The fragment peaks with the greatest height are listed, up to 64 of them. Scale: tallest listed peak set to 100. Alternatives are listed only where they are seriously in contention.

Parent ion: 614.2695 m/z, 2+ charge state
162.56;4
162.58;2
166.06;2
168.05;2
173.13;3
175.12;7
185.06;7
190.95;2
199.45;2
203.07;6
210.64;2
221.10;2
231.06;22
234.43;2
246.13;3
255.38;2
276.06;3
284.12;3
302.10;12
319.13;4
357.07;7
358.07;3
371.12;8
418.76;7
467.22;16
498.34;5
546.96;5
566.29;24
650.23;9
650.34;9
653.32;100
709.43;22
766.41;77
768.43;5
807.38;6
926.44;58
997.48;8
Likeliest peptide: DDAC(+57.02)LSVYER
Estimated confidence: near certain
Mods: carbamidomethylation on C4
Chemical formula: C50H78N14O20S
Calculated monoisotopic mass: 1226.5238 Da
Precursor mass error: +0.6 ppm
Bonds covered: 7 of 9
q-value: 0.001
Protein: MAC-inhibitory protein (cd59a, A0A6P6PQV0)
Location: 43-52
Observed mass: 1226.524 Da
Termini: one end was not made by the enzyme
Explained peaks: 653.32: y5, 766.41: y6, 926.44: y7, 566.29: y4, 231.06: b2, 467.22: y3, 302.10: b3, 997.48: y8, 175.12: y1, 203.07: a2

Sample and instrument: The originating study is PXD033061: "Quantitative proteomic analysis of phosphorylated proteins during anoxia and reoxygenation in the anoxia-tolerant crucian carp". Organism(s): Carassius carassius. The sample: material: brain; extract: phosphopeptides (TiO2 enrichment). Enzymatic digestion was performed using trypsin. The experiment used Q Exactive as its mass spectrometer.